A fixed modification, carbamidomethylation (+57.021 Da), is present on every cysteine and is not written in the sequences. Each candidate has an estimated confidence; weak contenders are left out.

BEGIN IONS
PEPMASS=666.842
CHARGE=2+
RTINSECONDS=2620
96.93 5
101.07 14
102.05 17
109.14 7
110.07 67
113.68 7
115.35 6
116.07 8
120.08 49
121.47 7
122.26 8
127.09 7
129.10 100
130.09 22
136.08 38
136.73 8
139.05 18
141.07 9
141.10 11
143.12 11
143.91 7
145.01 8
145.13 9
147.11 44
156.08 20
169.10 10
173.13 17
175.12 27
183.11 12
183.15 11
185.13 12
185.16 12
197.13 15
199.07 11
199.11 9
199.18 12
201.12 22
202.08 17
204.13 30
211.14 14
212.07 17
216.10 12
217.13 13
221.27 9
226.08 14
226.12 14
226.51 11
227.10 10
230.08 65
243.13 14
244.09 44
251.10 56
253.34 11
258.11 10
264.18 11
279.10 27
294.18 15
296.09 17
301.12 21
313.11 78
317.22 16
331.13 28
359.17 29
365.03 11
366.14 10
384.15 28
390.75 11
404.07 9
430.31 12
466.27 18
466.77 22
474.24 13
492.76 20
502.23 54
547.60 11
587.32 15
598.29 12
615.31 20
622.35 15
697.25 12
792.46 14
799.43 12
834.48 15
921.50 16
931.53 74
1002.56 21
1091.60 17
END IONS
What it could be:
  NDTAPFNE[+14.0157]ILGK, good, 85%
Mods: methylation on E8
Elemental formula: C59H93N15O20
Explained intensity: 42%
Backbone bonds with an ion: 8 of 11
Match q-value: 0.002
Precursor neutral mass: 1331.669 Da
Stretches of unproven order: N1-D2, F6-E8
Identified fragments: {"y1-H2O": 129.10, "b3-H2O": 313.11, "y8": 931.53, "b2": 230.08, "int(PFNE[+14.0157])": 502.23, "immonium F": 120.08, "y1": 147.11, "y2": 204.13, "int(PFN)": 359.17, "b4-H2O": 384.15, "b3": 331.13, "y1-NH3": 130.09, "y9": 1002.56, "int(PFNE[+14.0157]I)": 615.31, "y8++": 466.27, "b2-H2O": 212.07, "a2": 202.08, "y3": 317.22, "y7": 834.48, "y4": 430.31}

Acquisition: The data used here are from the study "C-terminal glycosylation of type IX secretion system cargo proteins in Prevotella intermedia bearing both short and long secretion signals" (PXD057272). The material is from Prevotella intermedia ATCC 25611 = DSM 20706. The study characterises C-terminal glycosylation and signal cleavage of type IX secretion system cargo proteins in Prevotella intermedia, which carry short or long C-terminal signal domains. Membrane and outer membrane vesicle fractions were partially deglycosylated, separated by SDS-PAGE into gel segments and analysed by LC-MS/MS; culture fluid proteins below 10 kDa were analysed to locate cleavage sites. Experimental condition: strain: ATCC 25611; medium: brain-heart infusion and tryptic soy broth with hemin, vitamin K and cysteine; time: 24 h growth. The peptides come from proteins digested with trypsin. MS used: Orbitrap Fusion Lumos.